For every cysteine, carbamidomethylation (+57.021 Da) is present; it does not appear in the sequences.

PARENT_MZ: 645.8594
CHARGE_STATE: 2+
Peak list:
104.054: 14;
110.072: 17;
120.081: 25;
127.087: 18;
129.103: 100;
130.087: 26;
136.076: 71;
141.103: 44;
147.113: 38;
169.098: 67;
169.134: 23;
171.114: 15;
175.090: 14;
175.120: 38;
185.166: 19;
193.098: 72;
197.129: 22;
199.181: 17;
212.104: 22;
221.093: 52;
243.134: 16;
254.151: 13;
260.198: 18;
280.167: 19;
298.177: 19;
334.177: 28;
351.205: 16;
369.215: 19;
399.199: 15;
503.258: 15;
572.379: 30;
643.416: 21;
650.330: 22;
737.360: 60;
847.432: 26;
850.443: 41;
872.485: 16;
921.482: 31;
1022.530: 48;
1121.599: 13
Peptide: KSTDSQLASLLK (55%); or something unlisted (45%)
Assignments: y1-18 129.103, y1-17 130.087, y1 147.113, y2 260.198

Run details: Sample from Neurospora crassa. Sample conditions: strain: FGSC 2489; genotype: wild type; medium: Vogel's salts, pre-grown on 2% sucrose; treatment: D-xylose; dose: 2 mM; time: 2 minute. The sample was digested using trypsin. Acquisition was done on Q Exactive.